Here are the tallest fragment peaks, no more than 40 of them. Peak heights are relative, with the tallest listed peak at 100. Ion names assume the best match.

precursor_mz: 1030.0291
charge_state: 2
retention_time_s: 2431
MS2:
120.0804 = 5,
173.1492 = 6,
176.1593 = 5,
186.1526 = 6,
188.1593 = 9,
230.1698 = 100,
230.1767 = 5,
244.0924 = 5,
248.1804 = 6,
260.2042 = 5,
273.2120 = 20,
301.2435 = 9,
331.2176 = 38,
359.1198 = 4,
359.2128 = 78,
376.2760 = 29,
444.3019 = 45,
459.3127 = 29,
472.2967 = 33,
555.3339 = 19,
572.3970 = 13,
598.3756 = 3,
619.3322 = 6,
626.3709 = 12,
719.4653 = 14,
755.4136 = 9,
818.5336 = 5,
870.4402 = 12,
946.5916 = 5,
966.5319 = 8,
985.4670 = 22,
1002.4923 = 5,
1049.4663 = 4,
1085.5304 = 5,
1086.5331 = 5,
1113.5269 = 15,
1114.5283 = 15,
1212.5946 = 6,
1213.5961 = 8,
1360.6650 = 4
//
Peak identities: Imm-F (120.0804), whole tag (230.1698), a1 (331.2176), int. DDQ (359.1198), b1 (359.2128), y1 (376.2760), a2 (444.3019), y2-CH4SO (459.3127), b2 (472.2967), b3-CH4SO (555.3339), y3-CH4SO (572.3970), b3 (619.3322), b4-CH4SO (626.3709), y4-CH4SO (719.4653), b5-CH4SO (755.4136), y5-CH4SO (818.5336), b6-CH4SO (870.4402), y6-CH4SO (946.5916), b7-CH4SO (985.4670), b7 (1049.4663), b8-CH4SO (1113.5269), b8-CH4SO isotope (1114.5283), b9-CH4SO (1212.5946), b9-CH4SO isotope (1213.5961)
Shortlist:
- [TMT6plex]-EIM[Oxidation]AEDDQVFLM[Oxidation]K[TMT6plex], 90%
Molecular formula: C84[13C]8H149N17[15N]2O29S2; Precursor mass error: +0.8 ppm; Intensity explained: 83%; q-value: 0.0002; Taxon: Rattus norvegicus; Precursor neutral mass: 2058.044 Da

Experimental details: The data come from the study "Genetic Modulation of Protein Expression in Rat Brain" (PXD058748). This one is from Rattus norvegicus. The proteins underwent trypsin digestion. Fragment spectra were generated by HCD and measured on Orbitrap Fusion.